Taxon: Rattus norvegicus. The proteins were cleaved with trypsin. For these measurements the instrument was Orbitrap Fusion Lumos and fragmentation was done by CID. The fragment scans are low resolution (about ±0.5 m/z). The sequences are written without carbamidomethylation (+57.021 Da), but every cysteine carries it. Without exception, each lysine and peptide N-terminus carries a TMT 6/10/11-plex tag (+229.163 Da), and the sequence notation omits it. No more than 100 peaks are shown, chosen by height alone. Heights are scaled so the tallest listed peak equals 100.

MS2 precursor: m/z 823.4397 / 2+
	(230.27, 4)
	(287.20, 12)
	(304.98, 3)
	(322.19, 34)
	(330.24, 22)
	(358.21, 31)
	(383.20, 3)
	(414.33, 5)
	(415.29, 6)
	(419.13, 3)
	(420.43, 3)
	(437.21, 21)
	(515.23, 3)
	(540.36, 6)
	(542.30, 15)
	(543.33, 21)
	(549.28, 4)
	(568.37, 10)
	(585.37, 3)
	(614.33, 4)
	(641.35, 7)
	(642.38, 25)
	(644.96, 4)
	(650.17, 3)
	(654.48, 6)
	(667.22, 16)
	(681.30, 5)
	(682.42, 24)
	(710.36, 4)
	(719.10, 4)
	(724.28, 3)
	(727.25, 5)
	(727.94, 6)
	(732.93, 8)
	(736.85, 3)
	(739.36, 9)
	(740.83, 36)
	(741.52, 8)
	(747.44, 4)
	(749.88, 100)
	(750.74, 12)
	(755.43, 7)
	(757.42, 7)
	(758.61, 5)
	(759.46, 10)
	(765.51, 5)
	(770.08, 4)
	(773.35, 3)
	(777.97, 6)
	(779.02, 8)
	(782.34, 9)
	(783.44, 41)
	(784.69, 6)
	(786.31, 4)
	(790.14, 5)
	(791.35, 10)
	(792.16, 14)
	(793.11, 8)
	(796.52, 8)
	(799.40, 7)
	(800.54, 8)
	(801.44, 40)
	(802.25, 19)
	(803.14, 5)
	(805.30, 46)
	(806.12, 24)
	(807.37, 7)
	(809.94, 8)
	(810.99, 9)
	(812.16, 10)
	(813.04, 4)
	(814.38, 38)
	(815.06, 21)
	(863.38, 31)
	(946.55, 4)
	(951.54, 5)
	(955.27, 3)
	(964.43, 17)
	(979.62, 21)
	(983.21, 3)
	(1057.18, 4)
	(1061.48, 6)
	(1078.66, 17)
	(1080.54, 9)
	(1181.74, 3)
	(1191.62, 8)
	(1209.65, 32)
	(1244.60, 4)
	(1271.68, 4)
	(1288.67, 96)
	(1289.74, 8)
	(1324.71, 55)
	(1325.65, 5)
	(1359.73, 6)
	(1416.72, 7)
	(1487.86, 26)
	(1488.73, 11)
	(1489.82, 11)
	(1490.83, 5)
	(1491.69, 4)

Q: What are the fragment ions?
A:
- y2, 322.19
- y3, 437.21
- y5, 667.22
- y7, 863.38
- y8, 964.43
- y9, 1078.66
- y11, 1288.67
- y11++, 644.96
- y12, 1359.73
- b1, 287.20
- b2, 358.21
- b4, 568.37
- b5, 682.42
- b6, 783.44
- b8, 979.62
- b9, 1080.54
- b10, 1209.65
- b11, 1324.71
- b12++, 740.83
- y3-H2O, 419.13
- y4-NH3, 549.28
- y8-H2O, 946.55
- y9-NH3, 1061.48
- y11-NH3, 1271.68
- b6-H2O, 765.51
- a2, 330.24
- a4, 540.36
- a5, 654.48
- a6, 755.43
- a8, 951.54
- prec-H2O++, 814.38
- y11 M+1, 1289.74
- b11 M+1, 1325.65

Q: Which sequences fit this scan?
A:
  GAPLNTPVTEDRF [near certain]

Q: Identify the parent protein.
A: Electron transfer flavoprotein-ubiquinone oxidoreductase, mitochondrial (Etfdh, Q6UPE1), residues 134 to 146.

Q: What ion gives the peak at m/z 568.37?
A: What appears at m/z 568.37 is b4, namely the first 4 residues (GAPL), charge 1+.

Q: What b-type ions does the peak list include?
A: b1, b2, b4, b5, b6, b8, b9, b10, b11 and b12.